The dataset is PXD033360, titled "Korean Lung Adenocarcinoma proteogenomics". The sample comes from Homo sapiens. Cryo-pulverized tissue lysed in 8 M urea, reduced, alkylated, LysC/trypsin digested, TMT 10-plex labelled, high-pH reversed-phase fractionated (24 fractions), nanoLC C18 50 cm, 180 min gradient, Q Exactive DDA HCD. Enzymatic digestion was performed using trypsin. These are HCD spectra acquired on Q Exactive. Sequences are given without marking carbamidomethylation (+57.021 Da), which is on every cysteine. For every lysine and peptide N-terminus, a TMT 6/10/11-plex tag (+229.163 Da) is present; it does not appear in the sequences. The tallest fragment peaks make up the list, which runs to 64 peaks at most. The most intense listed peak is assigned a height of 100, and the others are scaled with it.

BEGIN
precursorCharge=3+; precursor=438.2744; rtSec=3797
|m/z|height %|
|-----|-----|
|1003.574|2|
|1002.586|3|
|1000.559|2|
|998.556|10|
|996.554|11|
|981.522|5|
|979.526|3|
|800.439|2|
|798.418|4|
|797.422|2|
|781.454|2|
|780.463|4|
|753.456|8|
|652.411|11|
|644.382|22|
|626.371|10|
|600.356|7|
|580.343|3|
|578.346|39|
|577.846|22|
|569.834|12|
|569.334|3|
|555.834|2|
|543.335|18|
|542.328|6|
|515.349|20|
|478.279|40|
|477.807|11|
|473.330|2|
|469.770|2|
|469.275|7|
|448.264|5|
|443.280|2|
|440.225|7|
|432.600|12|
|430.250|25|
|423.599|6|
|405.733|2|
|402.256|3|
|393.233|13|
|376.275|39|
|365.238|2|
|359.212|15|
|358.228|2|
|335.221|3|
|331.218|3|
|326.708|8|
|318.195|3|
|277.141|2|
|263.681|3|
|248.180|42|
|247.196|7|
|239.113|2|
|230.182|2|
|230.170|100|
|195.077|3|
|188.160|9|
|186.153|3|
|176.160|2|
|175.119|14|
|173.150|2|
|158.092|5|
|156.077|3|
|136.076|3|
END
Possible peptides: {"EALTHRK": "confident"}
Modified residues: only the fixed ones; Theoretical neutral mass: 1311.8029 Da; Bonds covered: 5 of 6; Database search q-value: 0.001; Residues whose order the peaks leave open: H5-R6
Identified fragments:
- 230.17: intact tag
- 376.28: y1
- 430.25: b2
- 644.38: b4
- 543.34: b3
- 359.21: b1
- 432.60: p-NH3+++
- 477.81: y6++
- 652.41: y3-NH3
- 626.37: b4-H2O
- 326.71: y3-NH3++
- 753.46: y4-NH3
- 469.28: b6++
- 402.26: a2
- 335.22: y3++
- 331.22: a1